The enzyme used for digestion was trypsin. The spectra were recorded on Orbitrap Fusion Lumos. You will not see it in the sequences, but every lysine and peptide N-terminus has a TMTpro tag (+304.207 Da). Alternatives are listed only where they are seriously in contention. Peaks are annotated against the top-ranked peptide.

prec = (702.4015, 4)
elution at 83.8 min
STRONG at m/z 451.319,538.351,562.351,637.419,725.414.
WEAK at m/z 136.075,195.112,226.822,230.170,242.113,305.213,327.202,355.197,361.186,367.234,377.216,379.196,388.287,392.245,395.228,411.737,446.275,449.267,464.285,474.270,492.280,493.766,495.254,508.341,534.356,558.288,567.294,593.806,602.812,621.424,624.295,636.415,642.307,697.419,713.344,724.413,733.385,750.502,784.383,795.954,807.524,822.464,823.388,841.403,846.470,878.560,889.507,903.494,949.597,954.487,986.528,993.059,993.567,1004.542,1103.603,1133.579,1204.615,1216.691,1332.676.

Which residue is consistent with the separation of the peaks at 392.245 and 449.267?
With a residue mass of 57.021, glycine (G) matches the gap of 57.022.

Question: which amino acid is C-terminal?
It is lysine (K).

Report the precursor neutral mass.
Result 2805.577 Da; calc: (m/z − 1.00728) × 4.

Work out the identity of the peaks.
mz,ion
451.32,y1
538.35,y2
637.42,y3
750.50,y4
807.52,y5
878.56,y6
949.60,y7
795.95,y14(2+)
993.06,y18(2+)
392.25,b1
449.27,b2
562.35,b3
725.41,b4
822.46,b5
1103.60,b8
1216.69,b9
534.36,a3
697.42,a4
195.11,int PP
242.11,int PSG
355.20,int LPSG
379.20,int PPPS
395.23,int PPSL
492.28,int PPPSL
136.08,imm(Y)
305.21,tag ion
993.57,y18(2+) M+1

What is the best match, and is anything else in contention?
- SGLYPPPSLPSGLGTEAAGIVSK, 99%